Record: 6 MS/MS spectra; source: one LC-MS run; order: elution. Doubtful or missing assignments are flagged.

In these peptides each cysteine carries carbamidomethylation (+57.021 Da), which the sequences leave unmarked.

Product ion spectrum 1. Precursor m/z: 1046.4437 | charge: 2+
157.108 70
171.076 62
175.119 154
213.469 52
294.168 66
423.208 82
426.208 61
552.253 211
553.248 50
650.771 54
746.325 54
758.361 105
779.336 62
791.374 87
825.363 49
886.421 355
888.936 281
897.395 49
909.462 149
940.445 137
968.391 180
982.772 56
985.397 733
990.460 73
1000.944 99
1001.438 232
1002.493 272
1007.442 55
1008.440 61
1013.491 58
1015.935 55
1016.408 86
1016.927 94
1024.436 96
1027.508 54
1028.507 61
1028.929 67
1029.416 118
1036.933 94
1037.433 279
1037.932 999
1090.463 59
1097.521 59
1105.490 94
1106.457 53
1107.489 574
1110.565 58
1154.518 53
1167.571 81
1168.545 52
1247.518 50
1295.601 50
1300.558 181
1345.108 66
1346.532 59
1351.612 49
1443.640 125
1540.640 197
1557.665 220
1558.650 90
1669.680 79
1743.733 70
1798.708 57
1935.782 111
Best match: RHEEGHMLN(deam)CTCFGQGR as its M+2 isotope
Confidence: fairly confident
Bond coverage: 8 of 16 | Precursor neutral mass: 2090.873 Da (M+2 peak) | Order not shown by the fragments: R1-H2, G5-H6, M7-L8, T11-G16
Annotation: 157.11: y1-H2O, 175.12: y1, 294.17: b2, 423.21: b3, 552.25: b4, 553.25: b9^2+, 746.33: b6, 825.36: y7, 985.40: y8, 990.46: b8, 1036.93: prec-NH3^2+, 1037.43: prec-NH3^2+ iso1, 1037.93: prec-NH3^2+ iso2, 1105.49: b9, 1247.52: b10-H2O

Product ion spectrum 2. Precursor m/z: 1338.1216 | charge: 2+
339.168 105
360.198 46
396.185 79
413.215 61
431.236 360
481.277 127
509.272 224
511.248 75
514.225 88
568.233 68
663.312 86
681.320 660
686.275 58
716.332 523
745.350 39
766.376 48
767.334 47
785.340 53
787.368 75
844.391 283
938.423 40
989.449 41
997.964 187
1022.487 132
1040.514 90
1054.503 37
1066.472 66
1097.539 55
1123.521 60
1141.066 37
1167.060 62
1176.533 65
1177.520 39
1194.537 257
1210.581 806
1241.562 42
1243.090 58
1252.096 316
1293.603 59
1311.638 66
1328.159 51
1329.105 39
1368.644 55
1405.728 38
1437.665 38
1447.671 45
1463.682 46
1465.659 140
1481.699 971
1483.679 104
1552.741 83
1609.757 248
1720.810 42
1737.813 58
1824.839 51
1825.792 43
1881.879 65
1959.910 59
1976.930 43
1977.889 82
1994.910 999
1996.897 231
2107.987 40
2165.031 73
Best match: GDP(ox)GPAGLP(ox)GSQGAP(ox)GTP(ox)GPVGAP(ox)GDAGQR
Confidence: leaning
Precursor neutral mass: 2674.229 Da
Annotation: 339.17: int. P(ox)GPA, 360.20: y3, 396.19: int. P(ox)GPAG, 431.24: y4, 509.27: int. P(ox)GPAGL, 514.23: int. P(ox)GSQGA, 568.23: b7, 663.31: b8-H2O, 681.32: b8, 716.33: y7, 787.37: y8, 844.39: y9, 938.42: b11, 989.45: y22-NH3^2+, 997.96: y22^2+, 1040.51: y11, 1054.50: y23^2+, 1066.47: b12, 1097.54: y12, 1167.06: y26^2+, 1176.53: b14-H2O, 1177.52: b14-NH3, 1194.54: b14, 1210.58: y13, 1243.09: y28-H2O^2+, 1252.10: y28^2+, 1311.64: y14, 1329.11: prec-H2O^2+, 1368.64: y15, 1437.67: a17, 1463.68: y16-H2O, 1465.66: b17, 1481.70: y16, 1552.74: y17, 1609.76: y18, 1737.81: y19, 1824.84: y20, 1881.88: y21, 1959.91: b23, 1977.89: y22-NH3, 1994.91: y22, 2107.99: y23, 2165.03: y24

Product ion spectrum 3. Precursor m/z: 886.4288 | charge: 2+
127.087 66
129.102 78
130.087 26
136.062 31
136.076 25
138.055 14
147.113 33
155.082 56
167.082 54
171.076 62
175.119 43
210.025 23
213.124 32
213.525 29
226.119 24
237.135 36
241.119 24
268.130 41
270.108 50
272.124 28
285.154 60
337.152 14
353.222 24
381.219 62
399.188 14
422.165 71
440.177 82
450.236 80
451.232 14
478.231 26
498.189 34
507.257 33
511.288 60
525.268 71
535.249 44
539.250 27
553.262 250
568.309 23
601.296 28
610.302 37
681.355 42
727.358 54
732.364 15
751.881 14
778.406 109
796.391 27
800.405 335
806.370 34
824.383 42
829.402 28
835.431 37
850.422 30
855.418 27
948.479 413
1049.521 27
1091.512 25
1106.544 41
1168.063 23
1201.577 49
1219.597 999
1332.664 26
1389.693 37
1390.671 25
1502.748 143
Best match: DGPP(ox)GLP(ox)GTP(ox)GPP(ox)GPP(ox)GPK
Confidence: leaning
Close rivals: DGPP(ox)GLP(ox)GTP(ox)GPP(ox)GP(ox)PGPK, doubtful
Positional isomers that this scan does not fully resolve.
Precursor neutral mass: 1770.843 Da
Annotation, taking the likeliest candidate: 127.09: int. GP-CO, 129.10: y1-H2O, 130.09: y1-NH3, 147.11: y1, 155.08: int. GP, 171.08: int. P(ox)G, 268.13: int. GPP(ox), 270.11: b3, 272.12: int. P(ox)GT, 422.17: b5-H2O, 440.18: b5, 478.23: int. PP(ox)GPP(ox), 511.29: y5, 525.27: y11^2+, 535.25: b6-H2O, 539.25: int. P(ox)GTP(ox)GP, 553.26: b6, 568.31: y6, 601.30: y13-H2O^2+, 610.30: y13^2+, 681.36: y7, 751.88: y16^2+, 778.41: y8, 800.41: y17^2+, 806.37: b9-H2O, 824.38: b9, 835.43: y9, 948.48: y10, 1049.52: y11, 1106.54: y12, 1201.58: y13-H2O, 1219.60: y13, 1389.69: y15, 1502.75: y16

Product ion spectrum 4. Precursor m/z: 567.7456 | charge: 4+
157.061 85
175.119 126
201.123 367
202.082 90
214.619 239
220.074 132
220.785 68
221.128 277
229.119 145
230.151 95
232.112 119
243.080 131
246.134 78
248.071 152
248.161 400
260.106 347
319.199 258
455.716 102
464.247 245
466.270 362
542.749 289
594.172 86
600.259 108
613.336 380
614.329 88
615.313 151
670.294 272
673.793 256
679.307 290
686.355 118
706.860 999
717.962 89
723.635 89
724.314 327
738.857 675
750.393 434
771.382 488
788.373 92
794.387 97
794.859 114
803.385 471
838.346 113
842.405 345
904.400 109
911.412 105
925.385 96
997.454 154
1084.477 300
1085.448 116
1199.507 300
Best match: VCSN(deam)DNKTFDSSCHFFATK as its M+2 isotope
Confidence: tentative
Close rivals: VCSNDN(deam)KTFDSSCHFFATK as its M+2 isotope, tentative
Precursor neutral mass: 2266.953 Da (M+2 peak)
Annotation, taking the likeliest candidate: 230.15: y2-H2O, 232.11: a2, 248.16: y2, 260.11: b2, 319.20: y3, 455.72: y7^2+, 466.27: y4, 542.75: y9^2+, 600.26: y10^2+, 613.34: y5, 673.79: y11^2+, 724.31: y12^2+, 750.39: y6, 788.37: y13^2+, 997.45: y8, 1084.48: y9, 1199.51: y10

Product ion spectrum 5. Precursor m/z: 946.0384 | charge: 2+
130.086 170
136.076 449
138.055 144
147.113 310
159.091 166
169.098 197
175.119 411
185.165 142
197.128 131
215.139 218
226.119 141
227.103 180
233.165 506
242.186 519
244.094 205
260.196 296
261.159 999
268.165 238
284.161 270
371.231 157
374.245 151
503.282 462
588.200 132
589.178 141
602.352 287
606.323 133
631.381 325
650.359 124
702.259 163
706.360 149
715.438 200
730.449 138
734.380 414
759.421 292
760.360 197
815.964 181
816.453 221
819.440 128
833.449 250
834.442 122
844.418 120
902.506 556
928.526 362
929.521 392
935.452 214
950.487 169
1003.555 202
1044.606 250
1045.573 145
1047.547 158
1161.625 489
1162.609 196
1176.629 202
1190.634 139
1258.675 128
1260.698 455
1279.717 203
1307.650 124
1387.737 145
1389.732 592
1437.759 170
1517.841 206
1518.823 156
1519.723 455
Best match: IFLKEVN(deam)DTLLVNELK as its M+2 isotope
Confidence: fairly confident
Bond coverage: 11 of 15 | Precursor neutral mass: 1890.062 Da (M+2 peak) | Order not shown by the fragments: I1-F2, D8-L10, N13-E14
Annotation: 130.09: y1-NH3, 147.11: y1, 233.17: a2, 242.19: y2-H2O, 260.20: y2, 261.16: b2, 371.23: y3-H2O, 374.25: b3, 503.28: y4, 602.35: y5, 631.38: b5, 715.44: y6, 730.45: b6, 1044.61: y9, 1258.68: y11, 1387.74: y12

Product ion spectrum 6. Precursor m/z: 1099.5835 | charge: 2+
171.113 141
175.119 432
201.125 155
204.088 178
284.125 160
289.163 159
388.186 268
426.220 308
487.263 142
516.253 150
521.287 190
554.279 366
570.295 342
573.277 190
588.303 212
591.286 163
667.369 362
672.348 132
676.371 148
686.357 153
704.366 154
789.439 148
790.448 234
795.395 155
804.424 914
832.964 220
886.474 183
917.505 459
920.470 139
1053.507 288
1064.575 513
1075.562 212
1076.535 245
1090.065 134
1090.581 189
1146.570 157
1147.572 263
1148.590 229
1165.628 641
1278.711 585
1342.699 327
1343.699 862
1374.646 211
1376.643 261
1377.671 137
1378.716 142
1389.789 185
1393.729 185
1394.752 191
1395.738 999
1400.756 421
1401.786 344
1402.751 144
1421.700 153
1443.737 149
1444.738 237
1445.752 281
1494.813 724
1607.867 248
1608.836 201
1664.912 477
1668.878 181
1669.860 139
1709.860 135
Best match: LGSFEGLVN(deam)LTFIHLQHNR as its M+2 isotope
Confidence: fairly confident
Bond coverage: 14 of 18 | Precursor neutral mass: 2197.152 Da (M+2 peak) | Order not shown by the fragments: L1-G2, S3-G6
Annotation: 171.11: b2, 175.12: y1, 289.16: y2, 426.22: y3, 516.25: b5-H2O, 554.28: y4, 573.28: b6-H2O, 591.29: b6, 667.37: y5, 676.37: a7, 686.36: b7-H2O, 704.37: b7, 804.42: y6, 917.51: y7, 1064.58: y8, 1090.07: prec-NH3^2+, 1148.59: y9-NH3, 1165.63: y9, 1278.71: y10, 1393.73: y11

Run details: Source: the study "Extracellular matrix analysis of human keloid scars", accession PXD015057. Organism: Homo sapiens. Recorded for this sample: material: dermis (de-epithelialized skin); extract: 0.5 M sodium chloride (loosely bound ECM fraction). The sample was digested using trypsin. The instrument was Q Exactive.